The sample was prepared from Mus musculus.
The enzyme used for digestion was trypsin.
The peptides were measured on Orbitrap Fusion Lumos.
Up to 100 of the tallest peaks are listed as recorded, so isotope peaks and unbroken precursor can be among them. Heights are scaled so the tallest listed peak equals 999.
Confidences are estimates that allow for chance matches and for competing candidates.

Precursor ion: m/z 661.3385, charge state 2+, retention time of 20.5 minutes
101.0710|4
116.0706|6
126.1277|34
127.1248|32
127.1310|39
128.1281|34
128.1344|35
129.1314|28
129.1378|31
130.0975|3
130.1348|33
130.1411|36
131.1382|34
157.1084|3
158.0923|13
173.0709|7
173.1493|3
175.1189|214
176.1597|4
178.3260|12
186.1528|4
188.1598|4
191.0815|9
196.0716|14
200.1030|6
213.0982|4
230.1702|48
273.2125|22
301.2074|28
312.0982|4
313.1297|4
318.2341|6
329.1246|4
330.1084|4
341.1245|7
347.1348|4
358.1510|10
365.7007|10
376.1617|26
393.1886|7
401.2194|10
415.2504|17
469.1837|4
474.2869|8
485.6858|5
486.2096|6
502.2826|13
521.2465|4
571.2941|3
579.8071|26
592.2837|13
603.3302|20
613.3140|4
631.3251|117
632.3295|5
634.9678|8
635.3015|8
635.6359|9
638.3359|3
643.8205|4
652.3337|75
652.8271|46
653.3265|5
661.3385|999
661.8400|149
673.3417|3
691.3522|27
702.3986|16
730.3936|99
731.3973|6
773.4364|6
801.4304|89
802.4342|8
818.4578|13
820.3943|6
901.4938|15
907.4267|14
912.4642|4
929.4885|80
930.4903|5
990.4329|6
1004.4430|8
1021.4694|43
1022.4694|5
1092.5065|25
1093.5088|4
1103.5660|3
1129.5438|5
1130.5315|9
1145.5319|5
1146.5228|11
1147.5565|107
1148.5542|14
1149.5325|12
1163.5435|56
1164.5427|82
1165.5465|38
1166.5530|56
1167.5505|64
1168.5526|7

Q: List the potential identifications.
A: [+229.1629]-ANSEVAQW[+31.9898]R 0.90

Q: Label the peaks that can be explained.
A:
- 661.3385: p++
- 175.1189: y(1)+
- 661.8400: p++ isotope
- 631.3251: b(4)+
- 1147.5565: b(8)+
- 730.3936: b(5)+
- 801.4304: b(6)+
- 929.4885: b(7)+
- 652.3337: p-H2O++
- 230.1702: intact tag
- 652.8271: p-NH3++
- 1021.4694: y(8)+
- 127.1310: reporter ion
- 130.1411: reporter ion
- 128.1344: reporter ion
- 126.1277: reporter ion
- 128.1281: reporter ion
- 131.1382: reporter ion
- 130.1348: reporter ion
- 127.1248: reporter ion
- 129.1378: reporter ion
- 301.2074: b(1)+
- 129.1314: reporter ion
- 691.3522: y(5)+
- 376.1617: y(2)-NH3+
- 273.2125: a(1)+
- 603.3302: a(4)+
- 415.2504: b(2)+
- 702.3986: a(5)+
- 901.4938: a(7)+
- 907.4267: y(7)+
- 1148.5542: b(8)+ isotope
- 502.2826: b(3)+
- 592.2837: y(4)+
- 158.0923: y(1)-NH3+
- 1130.5315: b(8)-NH3+
- 802.4342: b(6)+ isotope
- 474.2869: a(3)+
- 1004.4430: y(8)-NH3+
- 393.1886: y(2)+
- 820.3943: y(6)+
- 200.1030: internal AQ
- 731.3973: b(5)+ isotope
- 773.4364: a(6)+
- 930.4903: b(7)+ isotope
- 1022.4694: y(8)+ isotope
- 653.3265: p-NH3++ isotope
- 1129.5438: b(8)-H2O+
- 632.3295: b(4)+ isotope
- 521.2465: y(3)+
- 101.0710: immonium Q
- 613.3140: b(4)-H2O+
- 347.1348: internal QW[+31.9898]
- 912.4642: b(7)-NH3+
- 157.1084: y(1)-H2O+

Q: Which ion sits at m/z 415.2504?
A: That peak, m/z 415.2504, is b(2)+: the first 2 residues (AN), charge 1+.

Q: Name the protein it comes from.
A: Myosin-2 (Myh2, G3UW82), residues 1371 to 1379 (shared; other genes: 7).

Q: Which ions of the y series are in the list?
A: y1, y2, y3, y4, y5, y6, y7 and y8.

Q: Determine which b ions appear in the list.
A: b1, b2, b3, b4, b5, b6, b7 and b8.